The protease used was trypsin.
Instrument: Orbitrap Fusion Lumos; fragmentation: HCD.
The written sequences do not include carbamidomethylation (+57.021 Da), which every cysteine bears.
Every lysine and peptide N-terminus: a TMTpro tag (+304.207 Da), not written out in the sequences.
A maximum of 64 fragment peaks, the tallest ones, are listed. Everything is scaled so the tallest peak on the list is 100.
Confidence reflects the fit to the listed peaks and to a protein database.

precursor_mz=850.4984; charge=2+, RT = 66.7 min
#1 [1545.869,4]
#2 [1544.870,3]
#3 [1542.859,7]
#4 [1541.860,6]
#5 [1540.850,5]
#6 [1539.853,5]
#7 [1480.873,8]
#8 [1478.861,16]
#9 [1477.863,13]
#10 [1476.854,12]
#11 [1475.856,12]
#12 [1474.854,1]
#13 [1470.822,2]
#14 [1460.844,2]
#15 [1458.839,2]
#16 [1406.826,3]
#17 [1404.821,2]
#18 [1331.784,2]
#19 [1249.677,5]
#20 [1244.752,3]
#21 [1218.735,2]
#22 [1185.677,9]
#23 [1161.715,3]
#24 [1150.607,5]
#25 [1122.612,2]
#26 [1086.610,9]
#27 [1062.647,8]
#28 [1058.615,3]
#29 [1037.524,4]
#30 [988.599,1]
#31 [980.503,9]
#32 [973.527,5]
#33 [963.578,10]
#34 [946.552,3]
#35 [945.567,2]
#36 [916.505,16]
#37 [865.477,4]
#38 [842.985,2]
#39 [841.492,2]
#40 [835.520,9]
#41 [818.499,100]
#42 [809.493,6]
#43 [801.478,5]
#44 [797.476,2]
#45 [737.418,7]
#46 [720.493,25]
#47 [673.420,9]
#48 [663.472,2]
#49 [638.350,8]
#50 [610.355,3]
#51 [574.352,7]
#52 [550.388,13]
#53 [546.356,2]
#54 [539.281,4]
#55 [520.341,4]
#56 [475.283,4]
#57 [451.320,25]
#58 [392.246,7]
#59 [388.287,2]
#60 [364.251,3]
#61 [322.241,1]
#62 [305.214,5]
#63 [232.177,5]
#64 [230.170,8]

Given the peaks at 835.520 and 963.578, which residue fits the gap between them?
The gap comes to 128.058. The residue that fits is glutamine (Q), residue mass 128.059.

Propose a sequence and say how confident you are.
SM[Oxidation]VVQDGIVK [confident, 99%]

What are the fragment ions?
451.32 (y1+), 550.39 (y2+), 663.47 (y3+), 720.49 (y4+), 835.52 (y5+), 963.58 (y6+), 1062.65 (y7+), 1161.72 (y8+), 392.25 (b1+), 539.28 (b2+), 638.35 (b3+), 737.42 (b4+), 865.48 (b5+), 980.50 (b6+), 1037.52 (b7+), 1150.61 (b8+), 1249.68 (b9+), 818.50 (y5-NH3+), 945.57 (y6-H2O+), 946.55 (y6-NH3+), 1244.75 (y9-CH4SO+), 475.28 (b2-CH4SO+), 574.35 (b3-CH4SO+), 673.42 (b4-CH4SO+), 801.48 (b5-CH4SO+), 916.51 (b6-CH4SO+), 973.53 (b7-CH4SO+), 1086.61 (b8-CH4SO+), 1185.68 (b9-CH4SO+), 364.25 (a1+), 610.36 (a3+), 1122.61 (a8+), 841.49 (precursor-H2O++), 305.21 (whole tag)

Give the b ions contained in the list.
b1, b2, b3, b4, b5, b6, b7, b8 and b9.